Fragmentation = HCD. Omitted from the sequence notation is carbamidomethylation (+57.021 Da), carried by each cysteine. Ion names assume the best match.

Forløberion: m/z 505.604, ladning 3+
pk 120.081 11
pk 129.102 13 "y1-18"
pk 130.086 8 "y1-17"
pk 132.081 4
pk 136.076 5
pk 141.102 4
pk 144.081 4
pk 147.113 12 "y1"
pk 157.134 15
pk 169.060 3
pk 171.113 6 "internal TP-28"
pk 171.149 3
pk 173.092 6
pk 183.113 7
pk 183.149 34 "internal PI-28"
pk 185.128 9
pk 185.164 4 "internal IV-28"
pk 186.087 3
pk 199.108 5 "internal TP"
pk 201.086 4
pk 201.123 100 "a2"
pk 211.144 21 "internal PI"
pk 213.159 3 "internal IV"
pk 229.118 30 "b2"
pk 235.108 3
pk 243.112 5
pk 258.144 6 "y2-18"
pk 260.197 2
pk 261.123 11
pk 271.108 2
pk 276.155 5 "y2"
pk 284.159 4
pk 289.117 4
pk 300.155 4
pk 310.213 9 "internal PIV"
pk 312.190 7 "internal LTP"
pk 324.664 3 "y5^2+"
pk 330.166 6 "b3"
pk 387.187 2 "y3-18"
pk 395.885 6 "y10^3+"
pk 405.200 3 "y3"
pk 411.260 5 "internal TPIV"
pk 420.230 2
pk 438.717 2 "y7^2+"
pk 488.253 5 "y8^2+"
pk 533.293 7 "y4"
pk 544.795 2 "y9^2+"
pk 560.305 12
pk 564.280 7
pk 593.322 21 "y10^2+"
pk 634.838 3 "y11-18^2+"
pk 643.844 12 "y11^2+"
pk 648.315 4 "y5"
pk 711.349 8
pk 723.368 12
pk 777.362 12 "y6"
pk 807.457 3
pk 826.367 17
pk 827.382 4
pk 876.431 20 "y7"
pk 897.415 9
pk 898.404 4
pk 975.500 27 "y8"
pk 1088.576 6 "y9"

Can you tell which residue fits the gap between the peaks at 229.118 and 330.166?
The gap equals 101.048 and corresponds to threonine (T), which has a residue mass of 101.048.

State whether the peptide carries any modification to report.
Modifications to report: none.

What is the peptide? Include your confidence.
  DLTPIVVEDKEEK: firm, 99%